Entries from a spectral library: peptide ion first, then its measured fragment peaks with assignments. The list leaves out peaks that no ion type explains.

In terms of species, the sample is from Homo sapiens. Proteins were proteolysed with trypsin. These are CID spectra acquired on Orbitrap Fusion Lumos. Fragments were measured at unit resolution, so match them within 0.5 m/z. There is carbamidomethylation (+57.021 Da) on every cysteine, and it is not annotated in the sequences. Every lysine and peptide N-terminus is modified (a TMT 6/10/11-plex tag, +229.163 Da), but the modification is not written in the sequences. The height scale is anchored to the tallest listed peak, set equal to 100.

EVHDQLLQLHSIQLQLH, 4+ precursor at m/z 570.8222
298.23	20	b3++
355.75	48	b4++
359.30	33	b1
419.87	64	b5++ or y7++
458.39	25	b2
476.43	54	b6++
481.81	61	y12+++ or b10+++
532.99	36	b7++
591.22	100	b13+++
597.08	86	b8++
641.55	46	y16+++
653.47	40	b9++
665.68	76	y11++
671.63	96	b15+++
709.31	29	b16+++
722.00	35	y12++ or b10++
751.55	23	y6
777.32	20	y13-H2O++
838.55	50	y7 or b5
843.75	37	y14++
885.93	32	b13++
942.55	23	b14++
1006.85	49	b15++
ID confidence: 0.99